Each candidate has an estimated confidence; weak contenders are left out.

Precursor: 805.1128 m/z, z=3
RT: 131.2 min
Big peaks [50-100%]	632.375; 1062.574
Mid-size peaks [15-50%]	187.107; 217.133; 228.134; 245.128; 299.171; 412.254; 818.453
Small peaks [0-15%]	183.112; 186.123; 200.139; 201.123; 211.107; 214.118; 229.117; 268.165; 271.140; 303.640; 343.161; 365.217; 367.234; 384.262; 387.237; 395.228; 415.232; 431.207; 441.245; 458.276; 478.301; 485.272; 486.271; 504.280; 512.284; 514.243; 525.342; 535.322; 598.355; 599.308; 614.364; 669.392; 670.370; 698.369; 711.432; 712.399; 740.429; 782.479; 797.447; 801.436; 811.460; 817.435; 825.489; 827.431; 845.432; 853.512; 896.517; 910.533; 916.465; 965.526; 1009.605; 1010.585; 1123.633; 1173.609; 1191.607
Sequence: INALIK(+58.01)AAGVNVEPFWPGLFAK, 75%
Measured neutral mass: 2412.317 Da
Peak labels:
183.112,y3 2+
186.123,int(VN-CO)
200.139,a2
201.123,y2-NH3
211.107,b2-NH3
214.118,int(VN)
217.133,int(PF-CO)
228.134,b2
229.117,int(VE)
245.128,int(PF)
268.165,y5 2+
271.140,int(GVN)
299.171,b3
343.161,int(NVE)
365.217,y3
384.262,a4
395.228,b4-NH3
412.254,b4
415.232,int(PGLF)
431.207,int(PFW)
478.301,y4
486.271,int(PGLFA)
525.342,b5
535.322,y5
632.375,y6
711.432,b6
782.479,b7
818.453,y7
853.512,b8
910.533,b9
965.526,y8
1009.605,b10
1062.574,y9
1173.609,y10-H2O
1191.607,y10

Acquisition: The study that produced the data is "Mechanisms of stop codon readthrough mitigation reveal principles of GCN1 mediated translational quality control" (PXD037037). Organisms in this study: Caenorhabditis elegans and Homo sapiens. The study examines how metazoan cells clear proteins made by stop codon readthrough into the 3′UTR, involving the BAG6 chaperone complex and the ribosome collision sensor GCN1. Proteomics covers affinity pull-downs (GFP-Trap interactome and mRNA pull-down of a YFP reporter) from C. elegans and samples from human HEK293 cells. For digestion, trypsin was used. Tandem mass spectra were obtained on Q Exactive HF by means of HCD fragmentation.